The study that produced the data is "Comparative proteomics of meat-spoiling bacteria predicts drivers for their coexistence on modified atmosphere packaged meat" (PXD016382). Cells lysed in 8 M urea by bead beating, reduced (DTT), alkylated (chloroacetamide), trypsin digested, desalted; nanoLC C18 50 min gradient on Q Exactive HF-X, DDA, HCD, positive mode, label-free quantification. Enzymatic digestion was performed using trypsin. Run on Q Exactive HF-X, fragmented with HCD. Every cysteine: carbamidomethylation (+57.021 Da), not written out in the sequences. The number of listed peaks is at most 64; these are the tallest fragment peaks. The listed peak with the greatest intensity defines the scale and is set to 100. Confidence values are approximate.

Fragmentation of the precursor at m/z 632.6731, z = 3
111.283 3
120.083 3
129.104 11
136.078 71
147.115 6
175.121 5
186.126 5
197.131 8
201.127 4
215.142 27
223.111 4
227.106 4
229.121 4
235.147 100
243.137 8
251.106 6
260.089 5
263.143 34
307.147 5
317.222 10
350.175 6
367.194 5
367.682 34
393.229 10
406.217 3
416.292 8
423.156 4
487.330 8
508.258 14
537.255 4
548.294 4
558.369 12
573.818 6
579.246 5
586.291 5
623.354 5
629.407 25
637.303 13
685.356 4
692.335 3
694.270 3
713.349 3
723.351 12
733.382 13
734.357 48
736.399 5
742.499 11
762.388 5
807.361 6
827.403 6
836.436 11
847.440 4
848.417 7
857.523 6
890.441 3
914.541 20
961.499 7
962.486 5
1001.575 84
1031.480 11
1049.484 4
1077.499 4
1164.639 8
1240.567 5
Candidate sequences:
- THQLENIVIDPVMVCK: 90%
Modifications: only the fixed ones; Intensity explained: 11%; Bond coverage: 9 of 15; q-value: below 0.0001
Peaks accounted for:
111.283 3 n/a
120.083 3 n/a
129.104 11 y1-18
136.078 71 n/a
147.115 6 y1
175.121 5 n/a
186.126 5 n/a
197.131 8 n/a
201.127 4 n/a
215.142 27 n/a
223.111 4 n/a
227.106 4 n/a
229.121 4 n/a
235.147 100 n/a
243.137 8 n/a
251.106 6 n/a
260.089 5 n/a
263.143 34 n/a
307.147 5 y2
317.222 10 n/a
350.175 6 n/a
367.194 5 y6^2
367.682 34 n/a
393.229 10 n/a
406.217 3 y3
416.292 8 n/a
423.156 4 n/a
487.330 8 n/a
508.258 14 n/a
537.255 4 y4
548.294 4 n/a
558.369 12 n/a
573.818 6 n/a
579.246 5 n/a
586.291 5 n/a
623.354 5 n/a
629.407 25 n/a
637.303 13 n/a
685.356 4 n/a
692.335 3 n/a
694.270 3 n/a
713.349 3 n/a
723.351 12 b6
733.382 13 y6
734.357 48 n/a
736.399 5 n/a
742.499 11 n/a
762.388 5 n/a
807.361 6 n/a
827.403 6 n/a
836.436 11 b7
847.440 4 n/a
848.417 7 y7
857.523 6 n/a
890.441 3 n/a
914.541 20 n/a
961.499 7 y8
962.486 5 n/a
1001.575 84 n/a
1031.480 11 n/a
1049.484 4 n/a
1077.499 4 n/a
1164.639 8 n/a
1240.567 5 n/a
Likely co-fragmented peptide: VYSGDIAAAVGLK/2 at m/z 632.36, with 263.143 -> b2, 317.222 -> y3, 350.175 -> b3, 416.292 -> y4, 487.330 -> y5, 558.369 -> y6, 629.407 -> y7, 857.523 -> y9, 914.541 -> y10, 1001.575 -> y11, 1164.639 -> y12